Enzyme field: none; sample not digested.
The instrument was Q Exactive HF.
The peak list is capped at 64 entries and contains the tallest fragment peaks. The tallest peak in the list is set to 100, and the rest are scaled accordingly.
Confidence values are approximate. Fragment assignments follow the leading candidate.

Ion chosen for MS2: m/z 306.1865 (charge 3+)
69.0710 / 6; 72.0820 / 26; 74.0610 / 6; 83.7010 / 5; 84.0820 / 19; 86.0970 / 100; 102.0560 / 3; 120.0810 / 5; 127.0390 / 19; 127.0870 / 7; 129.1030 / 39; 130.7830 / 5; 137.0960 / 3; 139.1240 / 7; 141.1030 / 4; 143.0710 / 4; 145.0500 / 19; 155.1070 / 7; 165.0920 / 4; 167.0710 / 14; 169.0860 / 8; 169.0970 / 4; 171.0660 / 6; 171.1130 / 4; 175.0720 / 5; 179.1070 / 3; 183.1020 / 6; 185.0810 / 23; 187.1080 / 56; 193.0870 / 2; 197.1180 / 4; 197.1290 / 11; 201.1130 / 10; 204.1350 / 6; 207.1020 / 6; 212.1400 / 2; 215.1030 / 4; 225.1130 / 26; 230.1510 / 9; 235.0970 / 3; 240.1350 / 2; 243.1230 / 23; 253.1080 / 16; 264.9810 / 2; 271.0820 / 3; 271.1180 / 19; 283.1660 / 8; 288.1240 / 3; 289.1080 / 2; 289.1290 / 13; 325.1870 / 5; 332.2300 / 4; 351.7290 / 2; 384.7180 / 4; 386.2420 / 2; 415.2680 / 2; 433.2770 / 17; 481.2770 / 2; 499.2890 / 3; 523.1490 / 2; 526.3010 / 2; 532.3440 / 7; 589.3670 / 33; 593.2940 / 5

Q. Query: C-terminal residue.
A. The residue is lysine (K).

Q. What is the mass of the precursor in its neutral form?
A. 915.538 Da, i.e. (m/z − 1.00728) × 3.

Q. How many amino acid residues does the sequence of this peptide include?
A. Residue count: 9.

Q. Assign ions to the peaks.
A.
- y1^2+ +K, 74.0610
- y2 +G, 204.1350
- y3 +K, 332.2300
- y4 +T, 433.2770
- y5 +V, 532.3440
- y6 +G, 589.3670
- y6^3+, 197.1290
- y7^2+ +I, 351.7290
- b2 +DV, 215.1030
- y1-18, 129.1030
- y4-18, 415.2680
- a2, 187.1080
- int. GVTK, 386.2420
- imm. V, 72.0820
- imm. K-17, 84.0820
- imm. L/I, 86.0970

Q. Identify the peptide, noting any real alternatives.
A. DVIGVTKGK
Confidence: 0.99